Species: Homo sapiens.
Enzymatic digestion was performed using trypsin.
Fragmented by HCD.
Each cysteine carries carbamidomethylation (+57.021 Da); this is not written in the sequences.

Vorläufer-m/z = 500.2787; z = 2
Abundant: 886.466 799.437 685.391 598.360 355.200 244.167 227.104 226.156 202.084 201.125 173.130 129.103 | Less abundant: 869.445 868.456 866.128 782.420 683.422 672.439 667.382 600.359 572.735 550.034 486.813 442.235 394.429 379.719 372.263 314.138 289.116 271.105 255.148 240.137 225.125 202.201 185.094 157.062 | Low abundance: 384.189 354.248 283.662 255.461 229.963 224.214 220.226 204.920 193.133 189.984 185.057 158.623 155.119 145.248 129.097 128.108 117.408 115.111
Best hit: ISNSPEKPK
Chance of being right: 99%
Modified residues: none
Molecular formula: C43H74N12O15
Calculated monoisotopic mass: 998.5397 Da
Error: +3.2 ppm
Intensity explained: 81%
Bonds covered: 6 of 8
Species: Homo sapiens
Stretches of unproven order: P5-E6, P8-K9
Annotation: 129.103 is y1-H2O+ | 173.130 is a2+ | 185.094 is SP internal | 201.125 is b2+ | 202.084 is SN internal | 226.156 is y2-H2O+ | 227.104 is PE internal | 244.167 is y2+ | 271.105 is SNS-H2O internal | 289.116 is SNS internal | 314.138 is SPE internal | 355.200 is PEK internal | 372.263 is y3+ | 384.189 is b4-H2O+ | 442.235 is SPEK internal | 598.360 is y5+ | 667.382 is y6-H2O+ | 685.391 is y6+ | 799.437 is y7+ | 868.456 is y8-H2O+ | 869.445 is y8-NH3+ | 886.466 is y8+